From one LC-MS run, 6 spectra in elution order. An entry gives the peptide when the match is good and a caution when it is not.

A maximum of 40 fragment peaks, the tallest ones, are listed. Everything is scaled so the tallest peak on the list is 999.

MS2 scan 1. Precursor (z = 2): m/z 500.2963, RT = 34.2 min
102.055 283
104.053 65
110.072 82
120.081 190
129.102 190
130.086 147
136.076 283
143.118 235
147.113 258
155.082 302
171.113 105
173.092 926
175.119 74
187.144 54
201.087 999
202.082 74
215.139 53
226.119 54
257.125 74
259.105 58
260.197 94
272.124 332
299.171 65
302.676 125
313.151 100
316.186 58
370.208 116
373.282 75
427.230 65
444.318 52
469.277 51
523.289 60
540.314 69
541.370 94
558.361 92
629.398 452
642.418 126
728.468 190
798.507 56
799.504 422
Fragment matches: 201.09 b2 | 173.09 a2 | 629.40 y6 | 799.50 y8 | 272.12 b3 | 102.06 E immonium | 147.11 y1 | 143.12 internal AV-CO | 728.47 y7 | 129.10 y1-H2O | 130.09 y1-NH3 | 370.21 internal ANAL | 171.11 internal AV | 260.20 y2 | 558.36 y5 | 373.28 y3 | 257.13 internal ANA | 299.17 internal NAL | 444.32 y4
Candidates, best first:
1) AEAVANALIK - very strong

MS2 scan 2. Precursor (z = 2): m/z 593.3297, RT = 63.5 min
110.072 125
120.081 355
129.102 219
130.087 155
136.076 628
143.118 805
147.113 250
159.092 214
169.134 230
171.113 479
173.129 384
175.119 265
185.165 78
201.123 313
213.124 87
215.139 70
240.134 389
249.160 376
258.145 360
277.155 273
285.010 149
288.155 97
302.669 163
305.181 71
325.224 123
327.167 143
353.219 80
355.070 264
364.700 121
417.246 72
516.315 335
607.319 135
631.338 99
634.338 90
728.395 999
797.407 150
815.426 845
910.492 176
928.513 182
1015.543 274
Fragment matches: 728.40 y6 | 815.43 y7 | 143.12 a2 | 171.11 b2 | 240.13 b3-H2O | 173.13 internal LS-CO | 258.15 b3 | 516.32 y4 | 201.12 internal LS | 1015.54 y9 | 175.12 y1 | 928.51 y8 | 910.49 y8-H2O | 364.70 y6^2 | 631.34 y5 | 288.16 internal SLS | 353.22 b4-H2O | 417.25 y3
Candidates, best first:
1) GLSLSPDVIER - very strong

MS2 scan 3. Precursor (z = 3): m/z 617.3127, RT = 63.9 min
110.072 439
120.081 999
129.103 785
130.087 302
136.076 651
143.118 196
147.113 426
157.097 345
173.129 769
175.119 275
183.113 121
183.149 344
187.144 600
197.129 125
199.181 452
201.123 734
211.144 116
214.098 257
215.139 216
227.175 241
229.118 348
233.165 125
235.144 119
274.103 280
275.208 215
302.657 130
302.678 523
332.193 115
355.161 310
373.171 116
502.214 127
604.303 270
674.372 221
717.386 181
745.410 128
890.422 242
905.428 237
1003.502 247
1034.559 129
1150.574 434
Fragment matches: 120.08 F immonium | 129.10 a2 | 1150.57 y9 | 147.11 y1 | 157.10 b2 | 355.16 b4-H2O | 130.09 y1-NH3 | 274.10 internal GDT | 1003.50 y8 | 890.42 y7 | 275.21 y2 | 373.17 b4
Candidates, best first:
1) VGDTVEVFIENQEDKK - strong

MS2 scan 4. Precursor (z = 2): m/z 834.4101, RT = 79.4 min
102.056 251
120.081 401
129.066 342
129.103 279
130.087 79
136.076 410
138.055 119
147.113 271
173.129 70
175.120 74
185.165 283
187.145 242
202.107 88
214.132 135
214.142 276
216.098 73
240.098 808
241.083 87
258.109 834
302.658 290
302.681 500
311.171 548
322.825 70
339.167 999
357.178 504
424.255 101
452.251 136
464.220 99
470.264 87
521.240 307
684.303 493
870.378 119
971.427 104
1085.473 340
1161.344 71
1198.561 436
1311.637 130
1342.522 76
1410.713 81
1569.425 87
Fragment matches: 339.17 b3-H2O | 258.11 b2 | 240.10 b2-H2O | 357.18 b3 | 684.30 y6 | 1198.56 y10 | 136.08 Y immonium | 1085.47 y9 | 521.24 y5 | 129.10 y1-H2O | 147.11 y1 | 102.06 a1 | 452.25 b4-H2O | 1311.64 y11 | 870.38 y7 | 971.43 y8 | 464.22 y4 | 470.26 b4 | 241.08 b2-NH3 | 1410.71 y12 | 130.09 y1-NH3 | 216.10 internal NT
Candidates, best first:
1) EQVILNTWYGGEMK - weak
2) EQVIINTWYGGEMK - weak
I/L variants: identical fragment masses.

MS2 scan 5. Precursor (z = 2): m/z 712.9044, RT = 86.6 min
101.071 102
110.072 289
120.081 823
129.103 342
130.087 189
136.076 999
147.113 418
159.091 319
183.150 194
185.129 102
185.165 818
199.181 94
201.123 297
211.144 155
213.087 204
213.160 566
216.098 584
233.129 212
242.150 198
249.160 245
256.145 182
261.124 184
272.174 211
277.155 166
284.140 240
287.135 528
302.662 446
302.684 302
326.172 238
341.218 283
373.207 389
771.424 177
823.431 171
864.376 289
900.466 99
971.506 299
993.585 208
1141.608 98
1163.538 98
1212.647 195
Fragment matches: 185.17 a2 | 213.16 b2 | 147.11 y1 | 373.21 y3 | 129.10 y1-H2O | 971.51 y9 | 341.22 b4 | 242.15 internal LAG | 1212.65 y12 | 130.09 y1-NH3 | 771.42 y7 | 900.47 y8 | 1141.61 y11
Candidates, best first:
1) VLAGIAELVGEPEK - very strong

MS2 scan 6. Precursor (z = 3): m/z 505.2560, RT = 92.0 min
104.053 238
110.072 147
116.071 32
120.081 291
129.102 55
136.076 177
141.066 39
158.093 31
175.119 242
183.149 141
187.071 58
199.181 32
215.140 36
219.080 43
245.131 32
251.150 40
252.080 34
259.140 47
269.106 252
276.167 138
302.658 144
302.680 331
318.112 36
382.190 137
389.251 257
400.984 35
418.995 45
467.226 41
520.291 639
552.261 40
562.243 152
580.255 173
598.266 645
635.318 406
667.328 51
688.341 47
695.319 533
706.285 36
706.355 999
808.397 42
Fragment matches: 706.36 y6 | 598.27 b5 | 520.29 y4 | 695.32 b6 | 635.32 y5 | 389.25 y3 | 269.11 b2 | 175.12 y1 | 104.05 M immonium | 580.26 b5-H2O | 110.07 H immonium | 276.17 y2 | 382.19 b3 | 187.07 internal AD | 667.33 a6 | 259.14 y2-NH3 | 688.34 y6-H2O | 808.40 b7 | 467.23 internal HITD | 251.15 internal HI | 318.11 internal ADM | 215.14 internal IT | 245.13 internal ML | 158.09 y1-NH3
Candidates, best first:
1) MHITDPIADMLTR - very strong

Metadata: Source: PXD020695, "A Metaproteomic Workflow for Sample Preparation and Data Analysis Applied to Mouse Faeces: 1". Experimental condition: organism: mouse gut metagenome; material: faeces. Proteins were digested with trypsin. Instrument = Q Exactive HF; fragmentation = HCD.